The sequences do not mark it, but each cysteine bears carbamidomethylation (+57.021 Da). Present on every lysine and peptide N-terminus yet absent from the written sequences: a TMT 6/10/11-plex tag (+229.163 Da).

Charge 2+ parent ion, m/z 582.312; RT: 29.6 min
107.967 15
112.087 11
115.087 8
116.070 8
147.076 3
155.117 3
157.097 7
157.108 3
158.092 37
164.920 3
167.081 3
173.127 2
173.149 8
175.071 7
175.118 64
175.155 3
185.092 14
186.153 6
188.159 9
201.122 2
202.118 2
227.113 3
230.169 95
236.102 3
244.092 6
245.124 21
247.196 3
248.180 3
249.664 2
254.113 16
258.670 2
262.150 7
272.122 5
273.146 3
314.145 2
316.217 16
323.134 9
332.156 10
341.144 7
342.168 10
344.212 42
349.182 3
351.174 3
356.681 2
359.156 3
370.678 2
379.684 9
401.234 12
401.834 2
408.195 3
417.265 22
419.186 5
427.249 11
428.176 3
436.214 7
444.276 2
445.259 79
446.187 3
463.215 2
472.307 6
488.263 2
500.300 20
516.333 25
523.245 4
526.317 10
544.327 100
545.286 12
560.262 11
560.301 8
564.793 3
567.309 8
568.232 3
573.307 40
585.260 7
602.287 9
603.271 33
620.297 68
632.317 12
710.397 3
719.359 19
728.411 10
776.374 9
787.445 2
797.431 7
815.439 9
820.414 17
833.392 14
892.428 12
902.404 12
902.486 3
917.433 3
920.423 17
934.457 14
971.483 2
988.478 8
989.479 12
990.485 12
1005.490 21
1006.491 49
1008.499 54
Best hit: NTVPSSSSR (99%)
Elemental formula: C44[13C]4H83N14[15N]O18
Calculated mass: 1162.6145 Da
Backbone bonds with an ion: 8 of 8
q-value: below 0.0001
Protein's organism: Mus musculus
Observed mass: 1162.609 Da
Residues the ladder does not order: none
What each peak is: {"112.09": "imm. R-NH3", "147.08": "SS-CO internal", "157.10": "PS-CO internal", "157.11": "y1-H2O", "158.09": "y1-NH3", "167.08": "PS-H2O internal", "173.13": "TV-CO internal", "175.07": "SS internal", "175.12": "y1", "185.09": "PS internal", "201.12": "TV internal", "230.17": "intact tag", "245.12": "y2-NH3", "254.11": "PSS-H2O internal", "262.15": "y2", "272.12": "PSS internal", "316.22": "a1", "332.16": "y3-NH3", "344.21": "b1", "349.18": "y3", "359.16": "PSSS internal", "417.27": "a2", "419.19": "y4-NH3", "427.25": "b2-H2O", "436.21": "y4", "445.26": "b2", "446.19": "PSSSS internal", "516.33": "a3", "523.25": "y5", "526.32": "b3-H2O", "544.33": "b3", "573.31": "prec-H2O++", "602.29": "y6-H2O", "603.27": "y6-NH3", "620.30": "y6", "710.40": "b5-H2O", "719.36": "y7", "728.41": "b5", "787.45": "a6", "797.43": "b6-H2O", "815.44": "b6", "820.41": "y8"}

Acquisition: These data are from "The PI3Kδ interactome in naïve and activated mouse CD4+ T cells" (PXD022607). The biological material was derived from Mus musculus. Recorded for this sample: material: CD4+ T cell blasts; extract: streptavidin affinity purification; mixed: p110δ-AviTag vs control pull-down, unstimulated vs TCR-stimulated. Digestion enzyme: trypsin. Instrument used: Q Exactive Plus. Fragmentation used: HCD.